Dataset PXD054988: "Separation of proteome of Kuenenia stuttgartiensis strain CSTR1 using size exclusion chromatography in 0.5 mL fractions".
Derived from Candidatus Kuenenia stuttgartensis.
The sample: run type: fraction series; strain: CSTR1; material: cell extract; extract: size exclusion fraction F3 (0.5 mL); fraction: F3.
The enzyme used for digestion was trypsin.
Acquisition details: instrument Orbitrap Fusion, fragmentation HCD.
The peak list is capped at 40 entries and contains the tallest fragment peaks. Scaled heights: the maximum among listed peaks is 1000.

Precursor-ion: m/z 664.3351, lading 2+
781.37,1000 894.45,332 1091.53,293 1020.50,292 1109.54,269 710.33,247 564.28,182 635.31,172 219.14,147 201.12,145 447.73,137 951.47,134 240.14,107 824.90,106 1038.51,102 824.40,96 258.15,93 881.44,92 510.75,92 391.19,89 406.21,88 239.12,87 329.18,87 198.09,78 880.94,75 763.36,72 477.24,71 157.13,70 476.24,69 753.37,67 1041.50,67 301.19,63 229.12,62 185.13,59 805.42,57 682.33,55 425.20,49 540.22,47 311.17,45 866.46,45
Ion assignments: 219.14 = y2, 239.12 = b2, 425.20 = b3, 540.22 = b4, 710.33 = b6, 781.37 = b7, 391.19 = b7²⁺, 894.45 = b8, 447.73 = b8²⁺, 951.47 = b9, 476.24 = b9²⁺, 1038.51 = b10, 1109.54 = b11, 201.12 = y2-H2O, 763.36 = b7-H2O, 1020.50 = b10-H2O, 510.75 = b10-H2O²⁺, 1091.53 = b11-H2O, 682.33 = a6, 753.37 = a7, 866.46 = a8, 157.13 = int. LA-CO, 185.13 = int. LA, 240.14 = int. IGS-H2O, 258.15 = int. IGS, 329.18 = int. AIGS
Call: THWDGLAIGSAIS (99%)
Molecular formula: C59H90N16O19
Calculated monoisotopic mass: 1326.6568 Da
Cleavages seen: 9 of 12
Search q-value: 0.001
Source protein: Glutamate synthase (NADPH) large chain (KsCSTR_24380, Q1Q3W5)
Position in protein: 131-143
Order not shown by the fragments: T1-H2, G5-L6, I12-S13